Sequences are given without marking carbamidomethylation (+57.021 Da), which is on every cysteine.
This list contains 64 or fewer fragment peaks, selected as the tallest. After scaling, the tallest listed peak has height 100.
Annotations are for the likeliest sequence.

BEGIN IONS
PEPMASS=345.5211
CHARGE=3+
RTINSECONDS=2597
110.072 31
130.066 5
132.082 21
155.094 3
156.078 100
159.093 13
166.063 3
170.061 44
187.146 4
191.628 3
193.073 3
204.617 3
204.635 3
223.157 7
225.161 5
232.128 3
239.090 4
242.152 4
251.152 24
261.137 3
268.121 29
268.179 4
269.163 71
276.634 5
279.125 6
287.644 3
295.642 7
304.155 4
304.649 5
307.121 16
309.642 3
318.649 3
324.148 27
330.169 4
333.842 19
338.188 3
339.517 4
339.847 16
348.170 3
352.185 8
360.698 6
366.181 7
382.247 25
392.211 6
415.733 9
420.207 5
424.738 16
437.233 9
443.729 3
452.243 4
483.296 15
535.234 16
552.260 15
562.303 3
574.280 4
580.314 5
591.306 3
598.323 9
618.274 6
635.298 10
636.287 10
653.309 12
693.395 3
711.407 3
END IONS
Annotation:
156.078 → y1 +H
269.163 → y2 +L
382.247 → y3 +I
191.628 → y3^2+
483.296 → y4 +T
242.152 → y4^2+
598.323 → y5 +D
711.407 → y6 +I
424.738 → y7^2+ +H
324.148 → b2 +WH
437.233 → b3 +I
552.260 → b4 +D
276.634 → b4^2+
653.309 → b5 +T
251.152 → y2-18
580.314 → y5-18
693.395 → y6-18
415.733 → y7-18^2+
635.298 → b5-18
339.517 → precursor-18^3+
339.847 → precursor-17^3+
330.169 → internal IDT
366.181 → internal HID
110.072 → Imm-H
159.093 → Imm-W
Top hit: WHIDTILH, 0.99
Mods: none; Formula: C49H71N13O12; Theoretical neutral mass: 1033.5345 Da; Mass error: +6.7 ppm; Bond coverage: 7 of 7; Organism: Homo sapiens; Observed mass: 1033.541 Da

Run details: Origin (species): Homo sapiens. MS2 fragmentation method: HCD.